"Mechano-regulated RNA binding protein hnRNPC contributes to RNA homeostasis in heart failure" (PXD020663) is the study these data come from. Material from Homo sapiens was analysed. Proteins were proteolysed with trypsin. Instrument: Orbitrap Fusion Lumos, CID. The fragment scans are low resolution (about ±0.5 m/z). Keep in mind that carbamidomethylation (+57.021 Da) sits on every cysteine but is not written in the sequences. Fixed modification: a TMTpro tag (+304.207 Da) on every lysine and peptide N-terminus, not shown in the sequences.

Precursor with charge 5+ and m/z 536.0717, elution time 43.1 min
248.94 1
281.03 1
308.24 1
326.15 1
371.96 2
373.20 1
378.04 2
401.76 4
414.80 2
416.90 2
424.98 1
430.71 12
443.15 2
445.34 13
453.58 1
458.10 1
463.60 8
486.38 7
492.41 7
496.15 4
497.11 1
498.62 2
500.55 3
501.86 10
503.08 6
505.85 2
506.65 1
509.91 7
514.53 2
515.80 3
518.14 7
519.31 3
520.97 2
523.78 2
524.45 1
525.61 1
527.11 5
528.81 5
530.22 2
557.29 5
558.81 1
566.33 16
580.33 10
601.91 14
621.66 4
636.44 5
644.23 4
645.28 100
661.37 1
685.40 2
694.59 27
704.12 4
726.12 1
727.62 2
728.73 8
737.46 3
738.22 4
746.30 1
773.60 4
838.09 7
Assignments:
496.15 y4
445.34 y8++
501.86 y9++ +L
566.33 y10++ +E
601.91 y11++ +A
645.28 y12++ +S
430.71 y12+++
463.60 y13+++ +V
515.80 b6++
580.33 b7++ +E
694.59 b9++ +EV
773.60 b11++ +SA
838.09 b12++ +E
497.11 y4 isotope
Sequence: VPREEDEEVSAELGHQAPSHR
Chance of being right: 99%
Calculated monoisotopic mass: 2675.3224 Da
Precursor error: -0.1 ppm
Source protein: Sarcoplasmic reticulum histidine-rich calcium-binding protein (HRC, P23327)
Protein positions: 422-442
Taxon: Homo sapiens